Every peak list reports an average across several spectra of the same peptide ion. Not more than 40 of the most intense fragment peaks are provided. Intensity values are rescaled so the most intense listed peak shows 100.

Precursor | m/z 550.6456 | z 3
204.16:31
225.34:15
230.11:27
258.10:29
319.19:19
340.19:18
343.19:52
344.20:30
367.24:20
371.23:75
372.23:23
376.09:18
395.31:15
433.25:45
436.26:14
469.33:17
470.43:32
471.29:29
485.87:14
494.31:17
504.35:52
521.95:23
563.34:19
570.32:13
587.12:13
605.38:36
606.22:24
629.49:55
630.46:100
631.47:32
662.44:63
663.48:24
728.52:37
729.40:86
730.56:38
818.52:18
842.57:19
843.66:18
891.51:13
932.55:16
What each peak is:
204.16 y2
319.19 y3
376.09 y4
433.25 y5
504.35 y6
605.38 y7
563.34 b6
662.44 b7
818.52 b9
932.55 b10
485.87 y11-H2O^2
436.26 y10-H2O^2 or a5
663.48 b7 isotope
Match: APVPVVVVGNLTAGGN[Deamidated]GK
Est. probability: 0.99
Elemental formula: C73H124N20O23
Monoisotopic mass: 1648.9148 Da
Cleavages seen: 10 of 17
Protein: Tetraacyldisaccharide 4'-kinase (lpxK, P27300)
Residues: 44-61
Taxon: Escherichia coli
Order not fixed by the main ion series: A1-V6, V8-G9, G17-K18

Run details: Sample: Escherichia coli. Fragmentation mode: HCD. MS2 resolution: low (0.5 m/z tolerance).